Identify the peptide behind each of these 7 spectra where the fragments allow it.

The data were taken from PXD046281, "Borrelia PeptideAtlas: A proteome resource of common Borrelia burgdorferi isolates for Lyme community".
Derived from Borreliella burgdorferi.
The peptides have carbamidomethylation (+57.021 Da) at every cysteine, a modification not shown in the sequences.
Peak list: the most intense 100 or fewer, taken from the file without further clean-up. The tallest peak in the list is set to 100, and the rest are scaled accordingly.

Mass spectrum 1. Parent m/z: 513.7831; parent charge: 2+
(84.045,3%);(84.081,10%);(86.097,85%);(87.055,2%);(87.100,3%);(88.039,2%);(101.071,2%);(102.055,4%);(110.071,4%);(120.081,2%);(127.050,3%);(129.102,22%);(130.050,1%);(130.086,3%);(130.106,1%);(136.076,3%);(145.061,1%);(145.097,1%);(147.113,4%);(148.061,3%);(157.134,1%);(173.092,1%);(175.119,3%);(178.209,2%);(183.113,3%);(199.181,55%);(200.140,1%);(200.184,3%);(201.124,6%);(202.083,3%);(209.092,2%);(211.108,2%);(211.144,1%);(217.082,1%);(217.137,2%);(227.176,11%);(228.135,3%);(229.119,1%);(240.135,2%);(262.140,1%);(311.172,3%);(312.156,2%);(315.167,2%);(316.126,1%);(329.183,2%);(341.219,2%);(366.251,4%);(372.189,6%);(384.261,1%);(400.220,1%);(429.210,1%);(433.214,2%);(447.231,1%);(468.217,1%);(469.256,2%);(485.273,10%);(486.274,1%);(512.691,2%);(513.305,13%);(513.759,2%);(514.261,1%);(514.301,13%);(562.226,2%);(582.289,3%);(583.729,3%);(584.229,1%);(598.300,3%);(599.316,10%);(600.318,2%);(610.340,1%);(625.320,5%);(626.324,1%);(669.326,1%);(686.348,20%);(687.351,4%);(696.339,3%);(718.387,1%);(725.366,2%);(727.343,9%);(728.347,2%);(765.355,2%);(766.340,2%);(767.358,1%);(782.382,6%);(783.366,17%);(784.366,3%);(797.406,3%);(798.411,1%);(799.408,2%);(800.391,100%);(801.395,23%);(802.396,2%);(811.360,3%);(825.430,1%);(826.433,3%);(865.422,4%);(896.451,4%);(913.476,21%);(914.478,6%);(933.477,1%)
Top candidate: IIT(ph)IFNLL [0.90]
Explained intensity: 57%
Ions assigned:
imm L/I: 86.097
imm N: 87.055
imm L/I+i: 87.100
imm F: 120.081
a2: 199.181
int. NL-CO: 200.140
a2+i: 200.184
b2: 227.176
int. NL: 228.135
y3-H2O: 341.219
b6-NH3: 765.355
b6: 782.382
y6-NH3: 783.366
y6-NH3+i: 784.366
y6: 800.391
y6+i: 801.395
y6+2i: 802.396
y7-NH3: 896.451
y7: 913.476
y7+i: 914.478

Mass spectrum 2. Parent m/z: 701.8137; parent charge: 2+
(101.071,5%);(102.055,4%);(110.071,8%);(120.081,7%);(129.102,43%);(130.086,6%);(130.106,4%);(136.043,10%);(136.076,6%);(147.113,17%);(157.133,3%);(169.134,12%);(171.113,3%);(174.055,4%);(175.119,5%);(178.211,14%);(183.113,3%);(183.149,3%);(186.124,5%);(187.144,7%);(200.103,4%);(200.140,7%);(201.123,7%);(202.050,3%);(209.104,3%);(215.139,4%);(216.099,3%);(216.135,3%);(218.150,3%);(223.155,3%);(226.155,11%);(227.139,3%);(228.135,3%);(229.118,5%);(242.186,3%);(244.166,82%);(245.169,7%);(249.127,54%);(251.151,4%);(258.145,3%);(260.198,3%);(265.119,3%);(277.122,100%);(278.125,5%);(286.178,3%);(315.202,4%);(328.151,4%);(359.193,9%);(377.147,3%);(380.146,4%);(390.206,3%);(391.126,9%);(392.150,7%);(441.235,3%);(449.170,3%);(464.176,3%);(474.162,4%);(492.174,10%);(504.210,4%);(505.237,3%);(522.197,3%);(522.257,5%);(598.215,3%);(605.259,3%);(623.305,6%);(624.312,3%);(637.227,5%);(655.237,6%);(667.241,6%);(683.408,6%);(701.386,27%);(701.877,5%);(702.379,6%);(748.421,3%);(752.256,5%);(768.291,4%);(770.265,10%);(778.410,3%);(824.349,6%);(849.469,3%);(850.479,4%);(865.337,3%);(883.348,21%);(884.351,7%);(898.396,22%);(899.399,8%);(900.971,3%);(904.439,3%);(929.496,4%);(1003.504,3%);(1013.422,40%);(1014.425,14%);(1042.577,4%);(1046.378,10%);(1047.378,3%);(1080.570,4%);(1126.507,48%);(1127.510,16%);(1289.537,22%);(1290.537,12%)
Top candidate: (ac)-HPILS(ph)DINN(deam)Q(deam)K [0.45]; (ac)-HPILS(ph)DIN(deam)NQ(deam)K [0.25]; (ac)-HPILS(ph)DIN(deam)NQK selected as M+1 [0.20]
Ions assigned (best match):
imm H: 110.071
y1-H2O: 129.102
y1-NH3: 130.086
y1-H2O+i: 130.106
y1: 147.113
a2: 249.127
y2-H2O: 258.145
b2: 277.122
b2+i: 278.125
b3: 390.206
y4: 505.237
b7: 898.396
b7+i: 899.399
y8: 1013.422
y8+i: 1014.425
y9: 1126.507
y9+i: 1127.510

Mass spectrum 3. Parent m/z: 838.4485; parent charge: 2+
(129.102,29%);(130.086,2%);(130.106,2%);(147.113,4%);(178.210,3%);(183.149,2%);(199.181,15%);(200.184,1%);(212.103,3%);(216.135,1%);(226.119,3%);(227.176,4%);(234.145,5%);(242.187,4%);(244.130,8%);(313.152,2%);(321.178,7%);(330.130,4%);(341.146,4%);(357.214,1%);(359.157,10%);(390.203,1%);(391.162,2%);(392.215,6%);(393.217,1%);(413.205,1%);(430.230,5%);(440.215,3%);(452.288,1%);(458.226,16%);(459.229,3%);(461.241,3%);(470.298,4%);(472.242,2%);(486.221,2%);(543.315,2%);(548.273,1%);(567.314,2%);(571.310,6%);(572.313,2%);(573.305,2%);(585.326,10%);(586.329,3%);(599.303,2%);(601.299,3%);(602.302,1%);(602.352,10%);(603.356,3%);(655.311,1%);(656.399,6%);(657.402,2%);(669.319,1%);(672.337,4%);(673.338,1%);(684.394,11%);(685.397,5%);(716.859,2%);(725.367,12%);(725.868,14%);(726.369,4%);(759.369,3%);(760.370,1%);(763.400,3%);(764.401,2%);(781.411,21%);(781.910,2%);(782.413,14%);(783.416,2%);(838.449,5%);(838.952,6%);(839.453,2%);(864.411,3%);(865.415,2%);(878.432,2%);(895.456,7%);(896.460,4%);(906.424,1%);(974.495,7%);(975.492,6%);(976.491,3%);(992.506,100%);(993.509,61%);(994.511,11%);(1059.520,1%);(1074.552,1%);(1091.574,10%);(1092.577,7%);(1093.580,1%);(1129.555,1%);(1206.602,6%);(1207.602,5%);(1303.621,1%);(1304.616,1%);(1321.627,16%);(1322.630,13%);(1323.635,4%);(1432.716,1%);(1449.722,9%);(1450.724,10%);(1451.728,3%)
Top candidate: unassigned

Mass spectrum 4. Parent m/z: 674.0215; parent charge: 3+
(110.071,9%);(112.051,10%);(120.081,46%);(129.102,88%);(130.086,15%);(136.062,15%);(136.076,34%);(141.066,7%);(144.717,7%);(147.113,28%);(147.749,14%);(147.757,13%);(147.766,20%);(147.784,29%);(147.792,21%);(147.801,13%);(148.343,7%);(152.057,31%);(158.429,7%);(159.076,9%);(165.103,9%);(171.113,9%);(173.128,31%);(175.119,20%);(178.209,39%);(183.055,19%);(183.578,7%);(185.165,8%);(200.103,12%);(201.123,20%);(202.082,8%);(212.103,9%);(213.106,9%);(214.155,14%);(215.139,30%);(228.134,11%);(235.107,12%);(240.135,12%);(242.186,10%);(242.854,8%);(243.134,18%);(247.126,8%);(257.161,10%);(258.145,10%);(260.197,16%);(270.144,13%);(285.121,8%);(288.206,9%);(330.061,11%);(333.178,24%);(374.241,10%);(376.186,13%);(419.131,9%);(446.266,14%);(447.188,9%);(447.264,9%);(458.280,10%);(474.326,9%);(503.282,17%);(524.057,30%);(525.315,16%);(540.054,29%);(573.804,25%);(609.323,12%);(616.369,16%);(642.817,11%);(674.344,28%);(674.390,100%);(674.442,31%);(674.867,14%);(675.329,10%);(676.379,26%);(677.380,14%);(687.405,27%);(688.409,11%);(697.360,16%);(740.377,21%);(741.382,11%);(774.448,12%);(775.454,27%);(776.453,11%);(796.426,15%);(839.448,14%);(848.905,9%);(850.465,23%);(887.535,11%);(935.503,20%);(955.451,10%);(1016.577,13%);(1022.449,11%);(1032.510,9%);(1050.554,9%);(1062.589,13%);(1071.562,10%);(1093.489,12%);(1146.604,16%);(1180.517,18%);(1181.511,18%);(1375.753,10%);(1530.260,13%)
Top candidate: no peptide assigned

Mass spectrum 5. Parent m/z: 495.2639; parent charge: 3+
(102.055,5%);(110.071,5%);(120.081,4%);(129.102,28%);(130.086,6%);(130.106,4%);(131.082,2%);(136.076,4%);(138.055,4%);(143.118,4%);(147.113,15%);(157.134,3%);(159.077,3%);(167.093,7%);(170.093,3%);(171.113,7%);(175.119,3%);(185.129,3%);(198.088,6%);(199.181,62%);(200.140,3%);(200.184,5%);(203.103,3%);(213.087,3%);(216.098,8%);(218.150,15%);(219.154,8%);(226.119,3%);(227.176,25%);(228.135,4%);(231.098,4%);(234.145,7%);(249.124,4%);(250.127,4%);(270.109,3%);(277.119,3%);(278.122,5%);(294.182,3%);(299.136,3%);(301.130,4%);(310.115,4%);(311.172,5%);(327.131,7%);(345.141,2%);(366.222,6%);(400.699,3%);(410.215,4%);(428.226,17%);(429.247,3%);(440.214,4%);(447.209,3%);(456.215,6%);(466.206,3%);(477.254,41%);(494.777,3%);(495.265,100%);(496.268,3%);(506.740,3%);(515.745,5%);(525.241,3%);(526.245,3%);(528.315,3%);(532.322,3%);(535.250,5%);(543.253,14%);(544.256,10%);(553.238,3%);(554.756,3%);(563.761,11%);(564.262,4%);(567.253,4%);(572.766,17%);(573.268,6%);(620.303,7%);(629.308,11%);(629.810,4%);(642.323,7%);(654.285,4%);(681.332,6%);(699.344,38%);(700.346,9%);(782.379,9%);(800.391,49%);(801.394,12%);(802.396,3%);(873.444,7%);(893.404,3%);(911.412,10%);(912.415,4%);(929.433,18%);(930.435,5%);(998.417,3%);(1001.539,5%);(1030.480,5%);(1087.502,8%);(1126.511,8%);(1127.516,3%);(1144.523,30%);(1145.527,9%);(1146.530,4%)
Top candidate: K(ac)AVLETTIGS(ph)KSK [0.60]; (ac)-KAVLETTIGS(ph)KSK [0.30]
The fragments leave the site open.
Ions assigned (best match):
imm E: 102.055
y1-H2O: 129.102
y1-NH3: 130.086
y1-H2O+i: 130.106
a1: 143.118
y1: 147.113
b3^2: 171.113
y2: 234.145
y7^2: 400.699
int. IGS(ph)K: 466.206
parent^3: 495.265
y9-H2O^2: 506.740
y9^2: 515.745
y6-H2O: 681.332
y6: 699.344
y6+i: 700.346
y7-H2O: 782.379
y7: 800.391
y7+i: 801.394
y7+2i: 802.396
y9: 1030.480

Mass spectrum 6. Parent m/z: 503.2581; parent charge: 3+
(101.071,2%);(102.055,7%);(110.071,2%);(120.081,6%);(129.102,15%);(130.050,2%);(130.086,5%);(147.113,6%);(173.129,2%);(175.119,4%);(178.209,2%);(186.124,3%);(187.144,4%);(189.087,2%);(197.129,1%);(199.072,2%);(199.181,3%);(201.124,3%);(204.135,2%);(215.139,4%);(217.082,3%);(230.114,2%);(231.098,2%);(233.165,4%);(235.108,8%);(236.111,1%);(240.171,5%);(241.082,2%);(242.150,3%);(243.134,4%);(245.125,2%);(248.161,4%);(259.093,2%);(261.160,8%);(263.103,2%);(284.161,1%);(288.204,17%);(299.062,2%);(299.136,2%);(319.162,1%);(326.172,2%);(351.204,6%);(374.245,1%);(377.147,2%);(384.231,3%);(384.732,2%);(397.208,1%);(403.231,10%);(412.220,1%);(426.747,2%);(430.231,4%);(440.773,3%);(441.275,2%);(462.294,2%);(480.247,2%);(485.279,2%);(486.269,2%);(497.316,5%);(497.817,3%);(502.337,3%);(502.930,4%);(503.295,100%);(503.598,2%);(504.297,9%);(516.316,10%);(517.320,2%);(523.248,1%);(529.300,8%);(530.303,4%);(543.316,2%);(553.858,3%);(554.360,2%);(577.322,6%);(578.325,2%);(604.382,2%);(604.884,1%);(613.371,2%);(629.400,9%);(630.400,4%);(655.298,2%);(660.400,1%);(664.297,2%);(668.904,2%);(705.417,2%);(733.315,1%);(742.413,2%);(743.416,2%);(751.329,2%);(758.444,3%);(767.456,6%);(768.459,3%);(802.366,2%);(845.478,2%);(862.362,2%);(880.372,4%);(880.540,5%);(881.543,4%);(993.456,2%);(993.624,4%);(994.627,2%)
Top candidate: no peptide assigned

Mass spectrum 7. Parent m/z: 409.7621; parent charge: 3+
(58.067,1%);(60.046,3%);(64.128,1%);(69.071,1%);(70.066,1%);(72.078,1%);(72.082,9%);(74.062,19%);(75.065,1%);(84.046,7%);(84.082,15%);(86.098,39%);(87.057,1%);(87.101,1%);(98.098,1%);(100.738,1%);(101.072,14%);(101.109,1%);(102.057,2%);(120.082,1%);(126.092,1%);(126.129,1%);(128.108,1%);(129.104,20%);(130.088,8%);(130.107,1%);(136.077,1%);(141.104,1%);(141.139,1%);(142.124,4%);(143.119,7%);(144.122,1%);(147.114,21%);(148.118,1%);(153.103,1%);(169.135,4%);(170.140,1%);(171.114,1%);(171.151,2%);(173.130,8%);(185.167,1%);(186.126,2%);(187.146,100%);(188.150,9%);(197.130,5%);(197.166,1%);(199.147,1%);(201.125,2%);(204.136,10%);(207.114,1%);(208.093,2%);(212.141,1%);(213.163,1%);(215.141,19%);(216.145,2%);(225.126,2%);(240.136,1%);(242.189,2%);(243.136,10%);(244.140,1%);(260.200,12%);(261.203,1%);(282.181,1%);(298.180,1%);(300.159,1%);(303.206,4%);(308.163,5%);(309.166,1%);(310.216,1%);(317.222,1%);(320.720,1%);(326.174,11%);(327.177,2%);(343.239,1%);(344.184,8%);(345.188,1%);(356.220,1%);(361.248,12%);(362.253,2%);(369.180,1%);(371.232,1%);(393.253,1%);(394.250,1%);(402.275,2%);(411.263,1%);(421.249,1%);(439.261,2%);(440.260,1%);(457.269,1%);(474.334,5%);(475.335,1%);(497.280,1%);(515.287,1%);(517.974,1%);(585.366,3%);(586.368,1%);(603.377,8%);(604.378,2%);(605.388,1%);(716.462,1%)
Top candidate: no reliable match